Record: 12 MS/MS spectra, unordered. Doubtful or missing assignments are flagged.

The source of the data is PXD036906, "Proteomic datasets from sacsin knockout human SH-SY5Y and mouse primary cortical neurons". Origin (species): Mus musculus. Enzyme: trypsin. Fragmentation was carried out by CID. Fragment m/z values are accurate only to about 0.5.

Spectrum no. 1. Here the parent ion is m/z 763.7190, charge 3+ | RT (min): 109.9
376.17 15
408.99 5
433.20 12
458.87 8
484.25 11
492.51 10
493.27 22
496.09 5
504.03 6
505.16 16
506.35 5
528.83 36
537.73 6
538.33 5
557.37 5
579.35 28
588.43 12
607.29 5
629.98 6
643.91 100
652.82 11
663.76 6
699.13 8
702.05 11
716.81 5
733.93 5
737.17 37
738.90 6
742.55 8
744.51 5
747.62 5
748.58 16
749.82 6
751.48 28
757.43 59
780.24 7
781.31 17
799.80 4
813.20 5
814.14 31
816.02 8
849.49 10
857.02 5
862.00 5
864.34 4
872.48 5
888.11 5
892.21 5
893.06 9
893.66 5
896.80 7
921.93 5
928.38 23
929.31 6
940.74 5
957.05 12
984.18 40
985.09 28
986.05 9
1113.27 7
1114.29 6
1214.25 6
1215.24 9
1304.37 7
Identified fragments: y8 at 984.18, y9^2 +E at 557.37, y13^2 at 737.17, b6^2 at 458.87, b9^2 +SAT at 588.43, b10^2 +E at 652.82, b9-18^2 at 579.35, prec-18^3 at 757.43, y8 M+1 at 985.09
Candidate sequences:
1) [+229.1629]-MNNILTSATEPYDLSFSR selected as M+1 [tentative, 50%]

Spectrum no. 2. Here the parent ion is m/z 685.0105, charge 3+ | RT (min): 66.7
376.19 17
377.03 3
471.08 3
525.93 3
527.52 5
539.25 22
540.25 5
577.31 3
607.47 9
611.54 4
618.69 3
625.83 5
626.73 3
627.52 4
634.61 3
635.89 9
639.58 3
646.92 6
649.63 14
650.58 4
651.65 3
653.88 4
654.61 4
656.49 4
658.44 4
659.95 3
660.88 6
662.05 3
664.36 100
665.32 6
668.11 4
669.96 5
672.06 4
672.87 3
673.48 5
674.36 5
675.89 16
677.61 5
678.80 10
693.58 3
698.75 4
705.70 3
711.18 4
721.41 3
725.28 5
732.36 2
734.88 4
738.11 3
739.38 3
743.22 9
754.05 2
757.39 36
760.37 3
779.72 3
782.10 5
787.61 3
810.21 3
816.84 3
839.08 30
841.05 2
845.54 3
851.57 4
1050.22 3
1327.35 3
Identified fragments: y1 +K[+229.1629] at 376.19, y2 +Y at 539.25, y3 +W at 725.28, b9^2 at 607.47, b10^2 +G at 635.89, b11^2 +G at 664.36, b12^2 +W at 757.39, b13^2 +Y at 839.08, prec-18^3 at 678.80, y1 M+1 at 377.03, y2 M+1 at 540.25
Candidate sequences:
1) [+229.1629]-DSSAPYAEYGGWYK[+229.1629] selected as M+1 [fairly confident, 90%]
Elemental formula: C90[13C]8H136N18[15N]2O28
Intensity explained: 53%
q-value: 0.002
Protein match: Kinesin light chain 4 (Klc4, Q9DBS5)

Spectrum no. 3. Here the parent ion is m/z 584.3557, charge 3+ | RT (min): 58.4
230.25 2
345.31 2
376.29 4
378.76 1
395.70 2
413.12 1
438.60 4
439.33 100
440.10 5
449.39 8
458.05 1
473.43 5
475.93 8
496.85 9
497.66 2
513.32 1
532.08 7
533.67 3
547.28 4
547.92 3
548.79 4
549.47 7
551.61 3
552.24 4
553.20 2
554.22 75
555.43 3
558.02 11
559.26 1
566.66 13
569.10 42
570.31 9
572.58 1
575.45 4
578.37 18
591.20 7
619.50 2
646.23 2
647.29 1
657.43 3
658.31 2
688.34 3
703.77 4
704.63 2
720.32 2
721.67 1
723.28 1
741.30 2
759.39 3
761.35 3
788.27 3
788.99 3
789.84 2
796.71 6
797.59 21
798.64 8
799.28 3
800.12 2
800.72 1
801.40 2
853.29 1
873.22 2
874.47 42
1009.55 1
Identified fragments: y1 +K[+229.1629] at 376.29, y2 +P at 473.43, y4 +SP at 657.43, y7^2 +PPV at 475.93, b8^2 at 547.92, prec-18^3 at 578.37, y4 M+1 at 658.31
Candidate sequences:
1) [+229.1629]-R[+0.9840]EATLPPVSPPK[+229.1629] [tentative, 60%]
2) [+229.1629]-REATLPPVSPPK[+229.1629] selected as M+1 [doubtful, 25%]
The 1 Da shift has two readings: isotope or deamidation.
Protein match: Eukaryotic translation initiation factor 4 gamma 1 (Eif4g1, Q6NZJ6)

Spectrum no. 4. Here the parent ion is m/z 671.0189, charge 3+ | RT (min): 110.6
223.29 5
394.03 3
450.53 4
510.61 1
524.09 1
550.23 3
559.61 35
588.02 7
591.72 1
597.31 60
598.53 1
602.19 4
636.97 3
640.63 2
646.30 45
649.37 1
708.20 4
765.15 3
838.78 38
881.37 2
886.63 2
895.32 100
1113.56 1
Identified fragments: y5 at 597.31, b5 at 649.37, b6^2 +H at 394.03, b7^2 +L at 450.53, b9^2 +FR at 602.19, b11^2 +PD at 708.20, b12^2 +N at 765.15, b13^2 +F at 838.78, b13^3 at 559.61, b14^2 +I at 895.32, b15^3 +F at 646.30, b7-18 at 881.37
Candidate sequences:
1) [+229.1629]-SGAFGHLFRPDNFIFG [confident, 99%]
Elemental formula: C93[13C]4H136N23[15N]O23
Precursor error: +1.7 ppm
Intensity explained: 91%
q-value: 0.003
Protein match: Tubulin beta-3 chain (Tubb3, Q9ERD7)

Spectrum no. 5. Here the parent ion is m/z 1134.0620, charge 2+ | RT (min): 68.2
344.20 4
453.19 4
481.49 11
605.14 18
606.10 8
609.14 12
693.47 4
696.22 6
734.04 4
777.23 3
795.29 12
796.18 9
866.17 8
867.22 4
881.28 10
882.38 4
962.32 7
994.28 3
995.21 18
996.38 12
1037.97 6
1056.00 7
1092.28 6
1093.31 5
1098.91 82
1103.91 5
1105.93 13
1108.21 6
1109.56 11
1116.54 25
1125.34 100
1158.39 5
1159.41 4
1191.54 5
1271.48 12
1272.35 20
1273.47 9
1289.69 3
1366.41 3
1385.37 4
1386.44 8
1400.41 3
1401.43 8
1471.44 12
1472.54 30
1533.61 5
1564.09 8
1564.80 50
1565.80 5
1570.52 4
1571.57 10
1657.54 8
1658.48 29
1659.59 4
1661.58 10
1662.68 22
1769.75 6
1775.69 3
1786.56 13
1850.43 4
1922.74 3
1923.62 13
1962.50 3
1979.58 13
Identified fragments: y5 at 605.14, y6 +E at 734.04, y7 +F at 881.28, y8 +I at 994.28, y9 +N at 1108.21, y10 +Y at 1271.48, y11 +E at 1400.41, y12 +A at 1471.44, y13 +V at 1570.52, y14 +S at 1657.54, y16 +HQ at 1922.74, b1 +[+229.1629]-N at 344.20, b3 +HQ at 609.14, b4 +S at 696.22, b5 +V at 795.29, b6 +A at 866.17, b7 +E at 995.21, b8 +Y at 1158.39, b9 +N at 1272.35, b10 +I at 1385.37, b12 +FE at 1661.58, b5-18 at 777.23, a2 at 453.19, prec-17^2 at 1125.34, y5 M+1 at 606.10, b6 M+1 at 867.22, y7 M+1 at 882.38, b7 M+1 at 996.38, b8 M+1 at 1159.41, b9 M+1 at 1273.47
Candidate sequences:
1) [+229.1629]-NHQSVAEYNIFEGMELR selected as M+1 [leaning, 65%]
2) [+229.1629]-NHQSVAEYN[+0.9840]IFEGMELR [doubtful, 30%]
The 1 Da shift has two readings: isotope or deamidation.
Protein match: Dihydropyrimidinase-related protein 3 (Dpysl3, Q62188)

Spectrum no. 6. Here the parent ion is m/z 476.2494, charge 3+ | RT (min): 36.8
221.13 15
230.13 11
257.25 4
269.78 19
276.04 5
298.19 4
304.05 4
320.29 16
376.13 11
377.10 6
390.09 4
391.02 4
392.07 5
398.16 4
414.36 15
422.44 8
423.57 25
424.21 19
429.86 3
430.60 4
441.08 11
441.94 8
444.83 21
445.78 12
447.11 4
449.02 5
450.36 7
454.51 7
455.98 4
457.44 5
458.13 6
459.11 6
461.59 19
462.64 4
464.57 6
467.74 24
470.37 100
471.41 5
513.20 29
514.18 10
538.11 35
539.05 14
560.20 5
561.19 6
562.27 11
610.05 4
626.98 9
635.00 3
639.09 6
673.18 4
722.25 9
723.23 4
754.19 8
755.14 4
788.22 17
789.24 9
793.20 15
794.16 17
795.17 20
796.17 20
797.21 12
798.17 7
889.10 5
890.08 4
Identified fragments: y2 +ER at 304.05, y3 +H at 441.08, y3^2 at 221.13, y4 +P at 538.11, y4^2 at 269.78, y5 +T at 639.09, y5^2 at 320.29, y6 +D at 754.19, b3 +[+229.1629]-LAV at 513.20, b4 +C[+57.0215] at 673.18, b5 +D at 788.22, b8^2 +TPH at 562.27, b9^2 +E at 626.98, prec-18^3 at 470.37, b3 M+1 at 514.18, y4 M+1 at 539.05, y6 M+1 at 755.14, b5 M+1 at 789.24
Candidate sequences:
1) [+229.1629]-LAVC[+57.0215]DTPHER [confident, 99%]
Elemental formula: C57[13C]4H100N17[15N]O19S
Precursor error: +1.8 ppm
Intensity explained: 44%
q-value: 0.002
Protein match: NADH dehydrogenase [ubiquinone] 1 alpha subcomplex subunit 5 (Ndufa5, Q9CPP6)

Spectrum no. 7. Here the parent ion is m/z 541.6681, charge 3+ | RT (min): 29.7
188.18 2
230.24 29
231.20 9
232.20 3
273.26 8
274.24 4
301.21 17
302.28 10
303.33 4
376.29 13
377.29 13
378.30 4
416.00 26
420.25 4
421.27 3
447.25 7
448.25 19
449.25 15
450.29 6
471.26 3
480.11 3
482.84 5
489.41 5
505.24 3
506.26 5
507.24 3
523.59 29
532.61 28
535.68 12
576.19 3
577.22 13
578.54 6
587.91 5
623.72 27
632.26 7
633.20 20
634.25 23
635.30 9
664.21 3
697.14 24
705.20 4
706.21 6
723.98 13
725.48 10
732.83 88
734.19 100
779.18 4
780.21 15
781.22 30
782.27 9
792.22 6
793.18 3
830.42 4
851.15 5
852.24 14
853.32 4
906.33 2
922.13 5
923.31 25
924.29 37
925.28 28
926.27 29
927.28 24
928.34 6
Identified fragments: y1 +K[+229.1629] at 376.29, y4^2 +QPK[+229.1629] at 480.11, y5^2 +S at 523.59, y6^2 +E at 587.91, b1 +[+229.1629]-F at 377.29, b2 +A at 448.25, b3 +E at 577.22, b4 +S at 664.21, a2 at 420.25, y3^2 or y7^3 at 416.00, y7^2 or b7^2 at 623.72, prec-18^3 at 535.68, b1 M+1 at 378.30
Candidate sequences:
1) [+229.1629]-FAESQPK[+229.1629]K[+229.1629] selected as M+1 [confident, 98%]
Elemental formula: C66[13C]12H127N14[15N]3O19
Intensity explained: 19%
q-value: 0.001
Protein match: Elongation factor 1-gamma (Eef1g, Q9D8N0)

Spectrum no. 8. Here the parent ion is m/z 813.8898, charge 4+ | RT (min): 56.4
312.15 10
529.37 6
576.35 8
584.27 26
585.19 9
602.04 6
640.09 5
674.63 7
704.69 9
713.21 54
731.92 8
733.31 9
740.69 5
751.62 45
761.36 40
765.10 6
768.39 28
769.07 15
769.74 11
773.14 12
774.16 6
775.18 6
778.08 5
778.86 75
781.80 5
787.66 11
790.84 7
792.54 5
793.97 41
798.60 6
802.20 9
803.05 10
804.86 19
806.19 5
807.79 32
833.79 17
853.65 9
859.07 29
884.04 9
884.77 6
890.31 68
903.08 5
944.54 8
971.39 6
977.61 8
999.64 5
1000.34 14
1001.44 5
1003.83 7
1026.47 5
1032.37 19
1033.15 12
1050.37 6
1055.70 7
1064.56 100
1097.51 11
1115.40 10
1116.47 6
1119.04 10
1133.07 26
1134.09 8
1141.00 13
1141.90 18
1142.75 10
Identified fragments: y4 at 584.27, y8 at 1000.34, y9 +D at 1115.40, y12^2 +K[+229.1629]ED at 859.07, y17^2 at 1097.51, b13^2 at 768.39, b16^3 +K[+229.1629]ED at 713.21, b17^3 +D at 751.62, b21^3 at 890.31, b22^3 +Y at 944.54, y4 M+1 at 585.19, y8 M+1 at 1001.44, y9 M+1 at 1116.47
Candidate sequences:
1) [+229.1629]-RSPQGSSESTSSDK[+229.1629]EDDEATDYVFR selected as M+1 [confident, 98%]
Elemental formula: C129[13C]8H213N35[15N]2O54
Intensity explained: 31%
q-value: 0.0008
Protein match: Small G protein signaling modulator 1 (Sgsm1, Q8BPQ7)

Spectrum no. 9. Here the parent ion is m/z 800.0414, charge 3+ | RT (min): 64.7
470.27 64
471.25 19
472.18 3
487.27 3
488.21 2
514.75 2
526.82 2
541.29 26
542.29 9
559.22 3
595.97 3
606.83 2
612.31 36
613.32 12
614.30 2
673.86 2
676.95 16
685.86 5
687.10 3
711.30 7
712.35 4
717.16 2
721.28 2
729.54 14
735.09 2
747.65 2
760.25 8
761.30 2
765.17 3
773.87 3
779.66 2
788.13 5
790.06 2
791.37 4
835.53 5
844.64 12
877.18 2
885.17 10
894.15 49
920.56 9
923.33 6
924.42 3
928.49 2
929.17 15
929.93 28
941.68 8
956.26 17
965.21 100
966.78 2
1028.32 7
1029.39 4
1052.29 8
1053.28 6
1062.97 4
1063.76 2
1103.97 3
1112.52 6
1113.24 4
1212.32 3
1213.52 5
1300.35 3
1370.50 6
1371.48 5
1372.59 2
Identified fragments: y4 at 470.27, y5 +A at 541.29, y6 +A at 612.31, y7 +V at 711.30, y10^2 +SN[+0.9840]D at 514.75, y13^2 +C[+57.0215]SA at 673.86, b2 +[+229.1629]-EQ at 487.27, b5 +SGE at 760.25, b6 +Y at 923.33, b7 +E at 1052.29, b10 +C[+57.0215]SA at 1370.50, b10^2 at 685.86, b13^2 +SN[+0.9840]D at 844.64, b14^2 +V at 894.15, b15^2 +A at 929.17, b16^2 +A at 965.21, b18^2 +PV at 1062.97, b19^2 +V at 1112.52, b10-18^2 at 676.95, b15-18^2 at 920.56, b11^2 or y14-18^2 at 729.54, y4 M+1 at 471.25, y5 M+1 at 542.29, y6 M+1 at 613.32, y7 M+1 at 712.35, b5 M+1 at 761.30, b7 M+1 at 1053.28, b10 M+1 at 1371.48
Candidate sequences:
1) [+229.1629]-EQSGEYEC[+57.0215]SASN[+0.9840]DVAAPVVR [fairly confident, 95%]
Elemental formula: C96[13C]4H157N26[15N]O39S
Precursor error: +2.8 ppm
Intensity explained: 74%
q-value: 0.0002
Protein match: Neurotrimin (Ntm, Q99PJ0)

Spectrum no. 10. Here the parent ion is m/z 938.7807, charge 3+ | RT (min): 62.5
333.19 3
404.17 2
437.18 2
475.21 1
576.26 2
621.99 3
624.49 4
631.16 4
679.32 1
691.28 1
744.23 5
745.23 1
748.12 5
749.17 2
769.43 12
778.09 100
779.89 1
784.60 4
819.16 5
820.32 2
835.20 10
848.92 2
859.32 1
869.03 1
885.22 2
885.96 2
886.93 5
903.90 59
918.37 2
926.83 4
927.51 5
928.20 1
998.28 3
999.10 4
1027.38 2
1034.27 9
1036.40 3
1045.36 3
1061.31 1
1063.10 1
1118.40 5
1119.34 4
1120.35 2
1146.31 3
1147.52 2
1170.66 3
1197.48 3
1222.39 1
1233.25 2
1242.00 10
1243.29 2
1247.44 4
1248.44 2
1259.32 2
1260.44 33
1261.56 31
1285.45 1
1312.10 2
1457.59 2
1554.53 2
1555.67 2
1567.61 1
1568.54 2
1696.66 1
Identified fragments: y6 at 576.26, y8 +GD at 748.12, y9 +A at 819.16, y11 +NQ at 1061.31, y12 +G at 1118.40, y13 +E at 1247.44, y15 +PI at 1457.59, y16 +P at 1554.53, y16^2 at 778.09, y17^2 +N at 835.20, y18^2 +T at 885.22, b4 at 631.16, b5 +L at 744.23, b6 +N[+0.9840] at 859.32, b8 +GE at 1045.36, b9 +T at 1146.31, b10 +N at 1260.44, b13 +PPI at 1567.61, b14 +E at 1696.66, b14^2 at 848.92, b17^2 +GNQ at 998.28, b18^2 +A at 1034.27, b21^2 +GDT at 1170.66, b23^2 +AA at 1242.00, y16-17^2 at 769.43, b5 M+1 at 745.23, y8 M+1 at 749.17, y9 M+1 at 820.32, y12 M+1 at 1119.34, y13 M+1 at 1248.44, b10 M+1 at 1261.56, y16 M+1 at 1555.67, b13 M+1 at 1568.54
Candidate sequences:
1) [+229.1629]-SEGQLN[+0.9840]GETNPPIEGNQAGDTAASAR [fairly confident, 95%]
Elemental formula: C111[13C]4H185N34[15N]O47
Precursor error: -2.3 ppm
Intensity explained: 68%
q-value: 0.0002
Protein match: Protein SON (Son, Q9QX47)

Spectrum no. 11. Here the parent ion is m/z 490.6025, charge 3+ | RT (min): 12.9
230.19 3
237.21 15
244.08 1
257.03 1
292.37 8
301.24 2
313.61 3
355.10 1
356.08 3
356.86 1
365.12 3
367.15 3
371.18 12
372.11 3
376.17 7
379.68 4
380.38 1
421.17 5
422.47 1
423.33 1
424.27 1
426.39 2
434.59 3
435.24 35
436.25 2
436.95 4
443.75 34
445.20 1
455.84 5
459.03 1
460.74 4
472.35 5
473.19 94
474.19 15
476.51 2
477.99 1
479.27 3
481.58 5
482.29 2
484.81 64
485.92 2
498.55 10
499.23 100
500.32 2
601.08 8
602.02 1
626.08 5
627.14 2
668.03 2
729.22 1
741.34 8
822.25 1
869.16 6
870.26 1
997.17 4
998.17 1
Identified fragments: y1 +K[+229.1629] at 376.17, y2 +P at 473.19, y2^2 at 237.21, y3 +Q at 601.08, y4^2 +Q at 365.12, b1 +[+229.1629]-H at 367.15, b3 +MQ at 626.08, b3^2 at 313.61, b4 +D at 741.34, b4^2 at 371.18, b5 +Q at 869.16, b5^2 at 435.24, b6 +Q at 997.17, b6^2 at 499.23, prec-18^3 at 484.81, y2 M+1 at 474.19, y3 M+1 at 602.02, b3 M+1 at 627.14, b5 M+1 at 870.26, b6 M+1 at 998.17
Candidate sequences:
1) [+229.1629]-HMQDQQPK[+229.1629] [confident, 99%]
Elemental formula: C57[13C]8H106N16[15N]2O18S
Precursor error: -0.4 ppm
Intensity explained: 75%
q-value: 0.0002
Protein match: Prosaposin (Psap, Q61207)

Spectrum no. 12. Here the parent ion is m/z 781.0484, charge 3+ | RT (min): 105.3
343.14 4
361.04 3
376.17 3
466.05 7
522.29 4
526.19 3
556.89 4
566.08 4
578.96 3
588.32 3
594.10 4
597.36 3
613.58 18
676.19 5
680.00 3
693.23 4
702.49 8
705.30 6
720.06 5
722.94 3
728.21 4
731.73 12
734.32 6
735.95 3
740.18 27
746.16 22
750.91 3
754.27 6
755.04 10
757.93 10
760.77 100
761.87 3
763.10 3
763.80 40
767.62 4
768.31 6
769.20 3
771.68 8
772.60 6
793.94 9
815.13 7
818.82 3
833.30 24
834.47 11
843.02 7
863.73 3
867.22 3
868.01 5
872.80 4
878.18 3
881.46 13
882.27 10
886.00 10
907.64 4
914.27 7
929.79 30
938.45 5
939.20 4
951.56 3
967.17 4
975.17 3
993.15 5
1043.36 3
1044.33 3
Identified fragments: b5 at 833.30, b4-18 at 702.49, b9-18^2 at 613.58, b15-18^2 at 929.79, b5 M+1 at 834.47
Candidate sequences:
1) [+229.1629]-VDLYLPLSLDDSDSLGDSM[+57.0215] [doubtful, 30%]
2) [+229.1629]-VDLYLPLSLDDSDSLGD[+57.0215]SM [doubtful, 5%]
The fragments leave the site open.